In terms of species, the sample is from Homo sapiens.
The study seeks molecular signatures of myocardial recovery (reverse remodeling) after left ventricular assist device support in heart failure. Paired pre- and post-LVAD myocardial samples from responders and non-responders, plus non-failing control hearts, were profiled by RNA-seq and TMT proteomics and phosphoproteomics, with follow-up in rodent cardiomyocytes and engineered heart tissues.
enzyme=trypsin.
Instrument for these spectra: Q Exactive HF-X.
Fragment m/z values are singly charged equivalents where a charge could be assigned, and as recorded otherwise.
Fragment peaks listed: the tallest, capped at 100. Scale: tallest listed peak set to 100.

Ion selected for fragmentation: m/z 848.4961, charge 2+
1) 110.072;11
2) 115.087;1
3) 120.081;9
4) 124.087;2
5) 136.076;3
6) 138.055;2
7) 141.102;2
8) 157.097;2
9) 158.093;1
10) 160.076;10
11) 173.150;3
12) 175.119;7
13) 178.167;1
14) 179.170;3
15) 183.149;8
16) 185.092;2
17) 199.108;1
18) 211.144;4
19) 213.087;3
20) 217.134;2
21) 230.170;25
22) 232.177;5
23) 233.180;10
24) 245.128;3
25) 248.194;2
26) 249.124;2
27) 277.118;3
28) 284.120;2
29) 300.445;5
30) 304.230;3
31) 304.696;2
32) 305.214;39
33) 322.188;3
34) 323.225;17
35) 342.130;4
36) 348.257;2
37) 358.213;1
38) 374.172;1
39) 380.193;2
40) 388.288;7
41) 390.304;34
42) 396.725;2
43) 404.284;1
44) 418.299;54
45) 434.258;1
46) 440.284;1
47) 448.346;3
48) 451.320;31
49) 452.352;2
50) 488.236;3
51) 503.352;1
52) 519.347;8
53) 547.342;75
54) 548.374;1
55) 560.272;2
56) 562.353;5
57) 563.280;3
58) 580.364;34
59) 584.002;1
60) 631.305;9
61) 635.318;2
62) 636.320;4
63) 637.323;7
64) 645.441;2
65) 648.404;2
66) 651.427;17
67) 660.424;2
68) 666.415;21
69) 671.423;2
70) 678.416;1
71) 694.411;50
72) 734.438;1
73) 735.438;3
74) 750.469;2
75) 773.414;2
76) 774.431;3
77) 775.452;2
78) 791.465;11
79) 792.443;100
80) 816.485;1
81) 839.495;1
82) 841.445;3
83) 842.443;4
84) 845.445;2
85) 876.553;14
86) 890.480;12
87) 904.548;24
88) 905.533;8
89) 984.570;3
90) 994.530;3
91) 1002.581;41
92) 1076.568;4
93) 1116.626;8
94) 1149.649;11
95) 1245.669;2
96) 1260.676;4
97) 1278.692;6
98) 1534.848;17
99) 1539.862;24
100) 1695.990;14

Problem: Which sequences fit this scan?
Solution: [+304.2071]-IEFPLPDEK[+304.2071]
Match confidence: almost certain, 99%

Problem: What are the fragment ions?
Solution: imm F = 120.081 | int. PL-CO = 183.149 | int. PD-CO = 185.092 | int. PL = 211.144 | int. PD = 213.087 | int. FP-CO = 217.134 | int. FP = 245.128 | int. EF-CO = 249.124 | int. EF = 277.118 | cleaved tag = 305.214 | int. PDE = 342.130 | int. FPL = 358.213 | int. EFP = 374.172 | a1 = 390.304 | y4++ = 396.725 | b1 = 418.299 | y1 = 451.320 | a2 = 519.347 | b2 = 547.342 | y2-H2O = 562.353 | y2 = 580.364 | a3 = 666.415 | b3 = 694.411 | y4-H2O = 774.431 | b4 = 791.465 | y4 = 792.443 | p-H2O++ = 839.495 | a5 = 876.553 | b5 = 904.548 | y5 = 905.533 | y6-H2O = 984.570 | y6 = 1002.581 | b7 = 1116.626 | y7 = 1149.649 | b8 = 1245.669 | y8-H2O = 1260.676 | y8 = 1278.692 | p = 1695.990

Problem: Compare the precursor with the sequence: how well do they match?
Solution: Theory gives m/z 848.4943; the error is then +2.1 ppm.

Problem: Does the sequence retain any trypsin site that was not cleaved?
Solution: The peptide contains none.

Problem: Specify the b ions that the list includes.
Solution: b1, b2, b3, b4, b5, b7 and b8.